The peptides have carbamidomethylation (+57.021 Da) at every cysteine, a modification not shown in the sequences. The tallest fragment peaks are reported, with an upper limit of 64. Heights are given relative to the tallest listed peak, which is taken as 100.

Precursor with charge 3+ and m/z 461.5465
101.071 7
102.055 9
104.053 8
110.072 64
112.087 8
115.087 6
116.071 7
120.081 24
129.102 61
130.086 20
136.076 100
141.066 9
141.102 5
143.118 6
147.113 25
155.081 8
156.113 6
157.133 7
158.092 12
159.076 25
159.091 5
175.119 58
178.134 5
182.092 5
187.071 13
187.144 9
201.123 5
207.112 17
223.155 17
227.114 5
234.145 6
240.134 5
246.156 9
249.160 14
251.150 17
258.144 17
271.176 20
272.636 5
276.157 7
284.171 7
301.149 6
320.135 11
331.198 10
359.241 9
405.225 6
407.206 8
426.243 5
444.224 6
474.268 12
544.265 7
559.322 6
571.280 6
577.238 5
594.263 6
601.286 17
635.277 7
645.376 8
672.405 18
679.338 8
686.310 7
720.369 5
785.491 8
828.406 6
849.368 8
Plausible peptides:
  DALYAYDSEAHK | confident, 99%
Mods: none
Formula: C61H87N15O22
Theoretical neutral mass: 1381.6150 Da
Intensity explained: 40%
Bonds covered: 6 of 11
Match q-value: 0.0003
Observed mass: 1381.618 Da
Residues the ladder does not order: D1-A2, L3-A5, S8-A10
Matched peaks:
101.071 7 unassigned
102.055 9 immonium E
104.053 8 unassigned
110.072 64 immonium H
112.087 8 unassigned
115.087 6 unassigned
116.071 7 unassigned
120.081 24 unassigned
129.102 61 y1-H2O
130.086 20 y1-NH3
136.076 100 immonium Y
141.066 9 unassigned
141.102 5 unassigned
143.118 6 unassigned
147.113 25 y1
155.081 8 unassigned
156.113 6 unassigned
157.133 7 unassigned
158.092 12 unassigned
159.076 25 a2
159.091 5 unassigned
175.119 58 unassigned
178.134 5 unassigned
182.092 5 unassigned
187.071 13 b2
187.144 9 unassigned
201.123 5 unassigned
207.112 17 unassigned
223.155 17 unassigned
227.114 5 unassigned
234.145 6 unassigned
240.134 5 unassigned
246.156 9 unassigned
249.160 14 unassigned
251.150 17 unassigned
258.144 17 unassigned
271.176 20 unassigned
272.636 5 unassigned
276.157 7 unassigned
284.171 7 y2
301.149 6 unassigned
320.135 11 unassigned
331.198 10 unassigned
359.241 9 unassigned
405.225 6 unassigned
407.206 8 unassigned
426.243 5 unassigned
444.224 6 unassigned
474.268 12 unassigned
544.265 7 unassigned
559.322 6 unassigned
571.280 6 y5
577.238 5 unassigned
594.263 6 unassigned
601.286 17 unassigned
635.277 7 unassigned
645.376 8 unassigned
672.405 18 unassigned
679.338 8 unassigned
686.310 7 y6
720.369 5 unassigned
785.491 8 unassigned
828.406 6 unassigned
849.368 8 y7

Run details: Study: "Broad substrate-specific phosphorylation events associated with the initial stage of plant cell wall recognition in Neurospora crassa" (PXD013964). The sample derives from Neurospora crassa. Conditions of this sample: strain: FGSC 2489; genotype: wild type; medium: Vogel's salts, pre-grown on 2% sucrose; treatment: glucomannodextrins; dose: 2 mM; time: 2 minute. enzyme=trypsin. The spectra were recorded on Q Exactive.